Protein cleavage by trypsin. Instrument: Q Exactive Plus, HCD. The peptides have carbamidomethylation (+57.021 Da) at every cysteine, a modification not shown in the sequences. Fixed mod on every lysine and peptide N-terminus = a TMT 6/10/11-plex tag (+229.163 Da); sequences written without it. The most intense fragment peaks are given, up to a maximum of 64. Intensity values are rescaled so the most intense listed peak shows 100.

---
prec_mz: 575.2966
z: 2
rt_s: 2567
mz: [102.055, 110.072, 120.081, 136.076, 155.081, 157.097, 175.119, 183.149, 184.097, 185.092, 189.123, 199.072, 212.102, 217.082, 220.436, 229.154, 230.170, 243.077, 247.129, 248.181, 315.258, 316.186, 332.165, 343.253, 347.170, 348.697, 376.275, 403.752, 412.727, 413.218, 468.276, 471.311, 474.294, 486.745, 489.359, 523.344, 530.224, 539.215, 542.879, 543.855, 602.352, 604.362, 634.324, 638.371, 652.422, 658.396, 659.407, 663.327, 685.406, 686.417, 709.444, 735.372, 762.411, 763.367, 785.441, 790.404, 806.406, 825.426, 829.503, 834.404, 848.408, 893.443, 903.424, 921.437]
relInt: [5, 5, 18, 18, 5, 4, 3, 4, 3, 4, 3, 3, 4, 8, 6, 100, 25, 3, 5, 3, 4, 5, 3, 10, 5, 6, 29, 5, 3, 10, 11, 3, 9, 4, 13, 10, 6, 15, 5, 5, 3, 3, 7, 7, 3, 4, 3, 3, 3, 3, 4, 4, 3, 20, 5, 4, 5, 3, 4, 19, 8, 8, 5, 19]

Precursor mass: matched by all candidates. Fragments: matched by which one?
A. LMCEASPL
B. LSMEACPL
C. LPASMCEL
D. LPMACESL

It's A: LMCEASPL. b and y ions with a match: 8 for A, 3 for B, 1 for C and 1 for D.

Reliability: very high, 98%
Fragment matches: 102.055 (imm(E)); 229.154 (y2); 230.170 (whole tag); 315.258 (a1); 316.186 (y3); 343.253 (b1); 474.294 (b2); 634.324 (b3); 735.372 (a4); 763.367 (b4); 806.406 (a5); 834.404 (b5); 893.443 (a6); 903.424 (b6-H2O); 921.437 (b6)